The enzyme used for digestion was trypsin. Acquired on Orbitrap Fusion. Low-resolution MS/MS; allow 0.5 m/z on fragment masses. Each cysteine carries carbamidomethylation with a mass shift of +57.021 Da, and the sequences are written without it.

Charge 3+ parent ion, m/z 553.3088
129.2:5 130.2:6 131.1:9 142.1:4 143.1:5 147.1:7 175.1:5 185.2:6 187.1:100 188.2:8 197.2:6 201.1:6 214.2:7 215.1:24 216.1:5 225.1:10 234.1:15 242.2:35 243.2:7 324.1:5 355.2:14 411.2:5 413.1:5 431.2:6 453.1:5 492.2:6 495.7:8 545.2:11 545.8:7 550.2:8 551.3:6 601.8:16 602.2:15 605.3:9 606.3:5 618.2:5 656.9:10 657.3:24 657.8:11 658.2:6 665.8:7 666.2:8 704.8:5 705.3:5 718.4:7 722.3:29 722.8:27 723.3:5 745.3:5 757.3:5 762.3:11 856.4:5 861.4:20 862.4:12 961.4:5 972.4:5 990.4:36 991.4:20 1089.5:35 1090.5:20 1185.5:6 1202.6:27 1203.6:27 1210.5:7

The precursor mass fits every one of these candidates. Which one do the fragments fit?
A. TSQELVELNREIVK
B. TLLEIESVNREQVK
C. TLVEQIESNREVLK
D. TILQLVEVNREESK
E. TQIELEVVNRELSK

Candidate D. The b and y ion matches total 3 for A, 7 for B, 4 for C, 15 for D and 3 for E.

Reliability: firm
Matched peaks: 187.1 [a2], 990.4 [y8], 1089.5 [y9], 722.3 [y12++], 1202.6 [y10], 215.1 [b2], 861.4 [y7], 1090.5 [y9 13C], 991.4 [y8 13C], 601.8 [y10++], 234.1 [y2], 862.4 [y7 13C], 762.3 [y6], 545.2 [y9++], 656.9 [y11-H2O++], 666.2 [y11++], 495.7 [y8++], 147.1 [y1], 492.2 [y4], 431.2 [y7++], 1185.5 [y10-NH3], 197.2 [b2-H2O], 972.4 [y8-H2O], 745.3 [y6-NH3]